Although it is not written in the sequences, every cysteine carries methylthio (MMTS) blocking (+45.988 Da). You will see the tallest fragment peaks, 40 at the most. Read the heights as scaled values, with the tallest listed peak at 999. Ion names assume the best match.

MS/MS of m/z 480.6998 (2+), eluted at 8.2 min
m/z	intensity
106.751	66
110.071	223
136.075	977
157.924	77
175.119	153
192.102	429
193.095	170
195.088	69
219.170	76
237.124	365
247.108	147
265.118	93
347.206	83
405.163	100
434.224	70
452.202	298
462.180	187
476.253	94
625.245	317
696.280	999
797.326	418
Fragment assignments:
mz,ion
696.280,y6
136.075,imm Y
797.326,y7
237.124,a2
625.245,y5
175.119,y1
247.108,b2-H2O
476.253,y4
265.118,b2
347.206,y3
Proposed peptide: YTACETAR
Conf.: 99%
Other contenders: nothing close
Modifications: only the fixed ones | Monoisotopic mass: 959.3841 Da | Precursor mass error: +1.0 ppm | Intensity explained: 67% | Backbone bonds with an ion: 6 of 7 | Protein match: Prothrombin (F2, P00734) | Species: Homo sapiens | Neutral mass: 959.385 Da

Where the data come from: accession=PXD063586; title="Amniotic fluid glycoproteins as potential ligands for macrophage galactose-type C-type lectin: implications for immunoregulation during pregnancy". Sample source (organism): Homo sapiens. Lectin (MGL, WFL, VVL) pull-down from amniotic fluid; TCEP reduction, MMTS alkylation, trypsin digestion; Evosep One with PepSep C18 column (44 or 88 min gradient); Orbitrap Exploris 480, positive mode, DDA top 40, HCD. Recorded for this sample: material: amniotic fluid. Protease for the digest: trypsin. MS/MS acquired on Orbitrap Exploris 480.